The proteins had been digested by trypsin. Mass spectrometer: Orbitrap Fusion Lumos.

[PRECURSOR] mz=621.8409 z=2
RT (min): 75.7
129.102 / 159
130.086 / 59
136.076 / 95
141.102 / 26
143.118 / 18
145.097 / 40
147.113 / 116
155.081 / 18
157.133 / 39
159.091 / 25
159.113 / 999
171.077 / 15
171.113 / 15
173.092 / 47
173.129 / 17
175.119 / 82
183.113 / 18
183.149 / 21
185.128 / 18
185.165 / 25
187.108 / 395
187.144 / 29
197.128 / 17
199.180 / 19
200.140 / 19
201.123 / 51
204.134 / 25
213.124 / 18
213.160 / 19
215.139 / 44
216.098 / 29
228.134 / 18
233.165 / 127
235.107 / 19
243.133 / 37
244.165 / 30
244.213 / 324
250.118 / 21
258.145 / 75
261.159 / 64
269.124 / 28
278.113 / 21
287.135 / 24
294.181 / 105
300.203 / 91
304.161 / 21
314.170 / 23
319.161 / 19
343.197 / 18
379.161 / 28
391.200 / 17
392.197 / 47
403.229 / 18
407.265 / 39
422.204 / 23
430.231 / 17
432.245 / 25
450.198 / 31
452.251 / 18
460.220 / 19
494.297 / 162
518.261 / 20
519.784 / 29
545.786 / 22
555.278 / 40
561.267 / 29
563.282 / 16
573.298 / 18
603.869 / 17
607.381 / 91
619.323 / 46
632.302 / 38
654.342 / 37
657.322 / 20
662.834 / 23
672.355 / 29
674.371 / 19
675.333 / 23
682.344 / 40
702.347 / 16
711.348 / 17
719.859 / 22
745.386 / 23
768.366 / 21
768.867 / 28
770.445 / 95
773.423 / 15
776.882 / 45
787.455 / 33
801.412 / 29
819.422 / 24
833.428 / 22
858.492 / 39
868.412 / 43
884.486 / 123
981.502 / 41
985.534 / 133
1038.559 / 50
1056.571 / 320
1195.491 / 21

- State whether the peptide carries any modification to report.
  No modification to report.

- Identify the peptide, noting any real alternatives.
  SVATNYLSLFK
ID confidence: 99%
Other candidates: nothing close

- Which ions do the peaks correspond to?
  y1 at 147.113; y2 at 294.181; y3 at 407.265; y4 at 494.297; y5 at 607.381; y6 at 770.445; y7 at 884.486; y8 at 985.534; y9 at 1056.571; b2 at 187.108; b3 at 258.145; y1-H2O at 129.102; y1-NH3 at 130.086; y9-H2O at 1038.559; y9-H2O(2+) at 519.784; a2 at 159.113; int(VA-CO) at 143.118; int(AT-CO) at 145.097; int(AT-H2O) at 155.081; int(VA) at 171.113; int(AT) at 173.092; int(LS-CO) at 173.129; int(LS-H2O) at 183.113; int(LS) at 201.123; int(TN) at 216.098; int(LF-CO) at 233.165; int(NY-CO) at 250.118; int(LF) at 261.159; int(ATN-H2O) at 269.124; int(NY) at 278.113; int(ATN) at 287.135; int(TNY) at 379.161; int(NYL) at 391.200; int(ATNY) at 450.198; immonium Y at 136.076